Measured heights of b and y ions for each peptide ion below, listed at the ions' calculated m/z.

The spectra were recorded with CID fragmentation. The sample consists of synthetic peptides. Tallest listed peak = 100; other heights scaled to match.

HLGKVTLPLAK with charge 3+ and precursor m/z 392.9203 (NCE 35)
147.113|10 y1
214.647|21 y4²⁺
218.150|11 y2
251.150|34 b2
268.171|34 b5²⁺
271.189|2 y5²⁺
308.172|7 b3
318.695|8 b6²⁺
321.713|2 y6²⁺
331.234|5 y3
371.247|13 y7²⁺
375.237|21 b7²⁺
423.763|3 b8²⁺
428.287|100 y4
435.295|2 y8²⁺
436.267|37 b4
463.805|25 y9²⁺
480.305|8 b9²⁺
515.824|50 b10²⁺
520.347|23 y10²⁺
535.335|11 b5
541.371|31 y5
636.383|2 b6
642.419|51 y6
741.487|7 y7
749.467|7 b7

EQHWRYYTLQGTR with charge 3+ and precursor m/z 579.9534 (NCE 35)
175.119|2 y1
231.127|1 y4²⁺
258.108|2 b2
276.167|1 y2
287.669|2 y5²⁺
333.188|16 y3
338.193|1 y6²⁺
369.178|1 b5²⁺
395.167|4 b3
419.725|2 y7²⁺
450.709|3 b6²⁺
461.247|28 y4
501.256|3 y8²⁺
532.241|8 b7²⁺
574.331|100 y5
579.307|5 y9²⁺
639.307|6 b9²⁺
672.346|92 y10²⁺
675.378|33 y6
703.336|6 b10²⁺
731.847|2 b11²⁺
740.876|48 y11²⁺
782.371|2 b12²⁺
804.905|1 y12²⁺
838.442|8 y7
1001.505|4 y8

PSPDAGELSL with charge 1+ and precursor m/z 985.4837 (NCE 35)
397.172|8 b4
468.209|7 b5
518.282|3 y5
525.230|4 b6
589.319|5 y6
654.273|23 b7
767.357|47 b8
801.399|100 y8
854.389|31 b9
888.431|5 y9

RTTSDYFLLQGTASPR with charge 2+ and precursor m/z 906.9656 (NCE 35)
272.172|1 y2
430.241|1 y4
446.236|2 b4
471.772|1 y9²⁺
531.289|2 y5
545.306|4 y10²⁺
561.263|64 b5
588.310|4 y6
716.369|4 y7
724.326|2 b6
771.383|2 b14²⁺
778.391|2 y14²⁺
828.915|1 y15²⁺
829.453|5 y8
871.394|7 b7
942.537|3 y9
984.479|6 b8
1089.605|6 y10
1097.563|7 b9
1225.621|7 b10
1252.668|100 y11
1282.643|2 b11
1367.695|2 y12
1383.690|2 b12
1454.727|4 y13
1541.759|6 b14
1555.775|3 y14
1638.812|3 b15
1656.823|6 y15

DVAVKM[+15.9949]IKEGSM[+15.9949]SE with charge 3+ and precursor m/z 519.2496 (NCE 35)
215.103|15 b2
235.092|9 y2
286.140|4 b3
382.128|1 y3
385.208|4 b4
448.705|1 y8²⁺
451.262|2 b8²⁺
469.160|4 y4
513.303|9 b5
544.294|2 b10²⁺
586.270|5 y10²⁺
587.810|2 b11²⁺
635.805|5 y11²⁺
655.224|4 y6
661.328|36 b12²⁺
671.323|100 y12²⁺
704.844|51 b13²⁺
773.423|5 b7

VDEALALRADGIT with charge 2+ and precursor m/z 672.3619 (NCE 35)
215.103|1 b2
233.150|1 y2
290.171|3 y3
344.145|2 b3
405.198|2 y4
415.182|3 b4
465.274|1 y9²⁺
476.235|6 y5
500.793|1 y10²⁺
527.780|3 b10²⁺
528.266|10 b5
556.291|49 b11²⁺
565.314|5 y11²⁺
599.304|99 b6
612.833|100 b12²⁺
622.828|2 y12²⁺
632.336|25 y6
712.388|12 b7
745.420|17 y7
816.457|22 y8
868.489|20 b8
929.541|8 y9
939.526|11 b9
1000.579|3 y10
1054.553|18 b10
1111.574|33 b11
1129.621|1 y11
1224.658|7 b12

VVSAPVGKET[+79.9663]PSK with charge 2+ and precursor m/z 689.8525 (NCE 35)
286.176|1 b3
331.198|5 y3
463.223|5 y8²⁺
512.212|8 y4
524.757|1 b10²⁺
547.268|2 y10²⁺
590.784|9 y11²⁺
610.356|1 b7
616.800|2 b12²⁺
641.254|100 y5
826.371|3 y7
867.493|2 b9
925.439|4 y8
1022.492|12 y9
1048.507|1 b10
1093.529|1 y10
1180.561|3 y11